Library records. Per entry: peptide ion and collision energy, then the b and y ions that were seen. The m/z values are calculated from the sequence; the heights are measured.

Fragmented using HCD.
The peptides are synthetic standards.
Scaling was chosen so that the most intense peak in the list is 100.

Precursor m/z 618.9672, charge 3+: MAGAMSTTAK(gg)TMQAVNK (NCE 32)
(147.113 50%) y1
(203.085 48%) b2
(260.106 56%) b3
(261.156 100%) y2
(331.143 27%) b4
(360.224 28%) y3
(431.261 26%) y4
(517.277 22%) y8²⁺
(552.795 11%) y9²⁺
(559.320 25%) y5
(603.319 16%) y10²⁺
(690.360 44%) y6
(697.359 15%) y12²⁺
(748.339 25%) b14²⁺
(791.408 91%) y7
(826.908 28%) y15²⁺
(862.427 17%) y16²⁺
(1033.546 39%) y8
(1104.583 38%) y9
(1205.631 37%) y10
(1306.678 21%) y11
(1393.710 18%) y12

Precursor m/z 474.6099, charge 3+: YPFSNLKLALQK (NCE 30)
(147.113 17%) y1
(261.123 9%) b2
(275.171 6%) y2
(350.739 1%) y6²⁺
(388.255 9%) y3
(459.293 18%) y4
(464.303 5%) y8²⁺
(507.819 24%) y9²⁺
(572.377 34%) y5
(581.353 83%) y10²⁺
(609.267 2%) b5
(629.880 100%) y11²⁺
(700.472 14%) y6
(722.351 2%) b6
(813.556 5%) y7
(927.599 4%) y8
(1014.631 17%) y9
(1161.699 5%) y10

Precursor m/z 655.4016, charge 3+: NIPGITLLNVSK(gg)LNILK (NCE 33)
(147.113 22%) y1
(187.144 9%) y3²⁺
(228.134 35%) b2
(260.197 18%) y2
(325.187 6%) b3
(465.293 10%) y7²⁺
(487.324 15%) y4
(514.827 8%) y8²⁺
(600.408 20%) y5
(628.390 6%) y10²⁺
(709.424 21%) b7
(842.546 18%) y6
(869.035 100%) y15²⁺
(929.578 56%) y7
(1028.646 21%) y8
(1142.689 52%) y9
(1255.773 29%) y10
(1368.857 13%) y11
(1469.905 9%) y12

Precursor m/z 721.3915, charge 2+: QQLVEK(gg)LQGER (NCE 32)
(175.119 14%) y1
(257.124 23%) b2
(304.162 4%) y2
(361.183 27%) y3
(370.208 11%) b3
(422.735 2%) y6²⁺
(487.257 4%) y7²⁺
(489.242 30%) y4
(536.791 5%) y8²⁺
(593.333 3%) y9²⁺
(602.326 32%) y5
(844.464 42%) y6
(973.506 100%) y7
(1072.575 63%) y8
(1185.659 57%) y9

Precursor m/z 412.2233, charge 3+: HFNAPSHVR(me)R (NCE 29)
(175.119 17%) y1
(285.135 20%) b2
(291.185 2%) y4²⁺
(383.228 16%) y6²⁺
(396.183 3%) b7²⁺
(399.178 2%) b3
(418.746 14%) y7²⁺
(444.304 2%) y3
(470.215 6%) b4
(475.768 59%) y8²⁺
(549.302 100%) y9²⁺
(654.299 2%) b6
(765.448 2%) y6

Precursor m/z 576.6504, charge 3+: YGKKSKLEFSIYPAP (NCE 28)
(116.071 83%) y1
(187.108 6%) y2
(284.160 8%) y3
(349.187 2%) b3
(564.314 1%) b5
(584.822 3%) b10²⁺
(641.364 29%) b11²⁺
(690.382 3%) y12²⁺
(722.895 100%) b12²⁺
(771.422 12%) b13²⁺
(806.940 67%) b14²⁺
(1281.720 3%) b11
(1444.783 1%) b12

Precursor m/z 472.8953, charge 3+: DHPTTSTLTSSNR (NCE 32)
(175.119 7%) y1
(232.117 1%) y4²⁺
(253.093 40%) b2
(282.640 4%) y5²⁺
(289.162 4%) y2
(350.146 2%) b3
(376.194 20%) y3
(427.206 1%) b8²⁺
(451.194 4%) b4
(463.226 59%) y4
(477.730 1%) b9²⁺
(552.241 7%) b5
(564.274 100%) y5
(639.273 5%) b6
(677.358 12%) y6
(740.321 12%) b7
(778.405 2%) y7
(853.405 3%) b8